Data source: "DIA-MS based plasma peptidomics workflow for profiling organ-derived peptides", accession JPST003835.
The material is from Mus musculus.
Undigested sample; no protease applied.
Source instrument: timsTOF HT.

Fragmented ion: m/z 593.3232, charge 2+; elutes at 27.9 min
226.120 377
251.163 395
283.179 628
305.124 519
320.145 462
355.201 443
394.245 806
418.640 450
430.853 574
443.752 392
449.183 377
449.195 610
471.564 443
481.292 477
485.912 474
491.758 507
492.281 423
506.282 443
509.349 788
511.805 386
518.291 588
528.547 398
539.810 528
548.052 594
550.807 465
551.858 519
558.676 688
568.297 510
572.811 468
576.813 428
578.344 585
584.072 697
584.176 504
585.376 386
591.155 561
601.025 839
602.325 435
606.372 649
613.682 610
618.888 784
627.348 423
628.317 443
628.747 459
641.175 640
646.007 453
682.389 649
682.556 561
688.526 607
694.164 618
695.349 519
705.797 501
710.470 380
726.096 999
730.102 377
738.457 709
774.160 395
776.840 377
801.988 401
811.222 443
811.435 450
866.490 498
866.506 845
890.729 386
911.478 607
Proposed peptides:
* GKPLIDIETEA: 55%
* IPM[Oxidation]MLQNLLP: 5%
* another sequence or form: 40%
Different peptides fit this precursor.
Measured neutral mass: 1184.632 Da
Peak assignments (top candidate):
226.120 377 n/a
251.163 395 n/a
283.179 628 b3
305.124 519 n/a
320.145 462 y3
355.201 443 n/a
394.245 806 n/a
418.640 450 n/a
430.853 574 n/a
443.752 392 n/a
449.183 377 y4
449.195 610 n/a
471.564 443 n/a
481.292 477 n/a
485.912 474 n/a
491.758 507 n/a
492.281 423 n/a
506.282 443 n/a
509.349 788 b5
511.805 386 n/a
518.291 588 n/a
528.547 398 n/a
539.810 528 n/a
548.052 594 n/a
550.807 465 n/a
551.858 519 n/a
558.676 688 n/a
568.297 510 n/a
572.811 468 n/a
576.813 428 n/a
578.344 585 n/a
584.072 697 n/a
584.176 504 n/a
585.376 386 n/a
591.155 561 n/a
601.025 839 n/a
602.325 435 n/a
606.372 649 b6-H2O
613.682 610 n/a
618.888 784 n/a
627.348 423 n/a
628.317 443 n/a
628.747 459 n/a
641.175 640 n/a
646.007 453 n/a
682.389 649 n/a
682.556 561 n/a
688.526 607 n/a
694.164 618 n/a
695.349 519 n/a
705.797 501 n/a
710.470 380 n/a
726.096 999 n/a
730.102 377 n/a
738.457 709 n/a
774.160 395 n/a
776.840 377 n/a
801.988 401 n/a
811.222 443 n/a
811.435 450 n/a
866.490 498 b8
866.506 845 n/a
890.729 386 n/a
911.478 607 n/a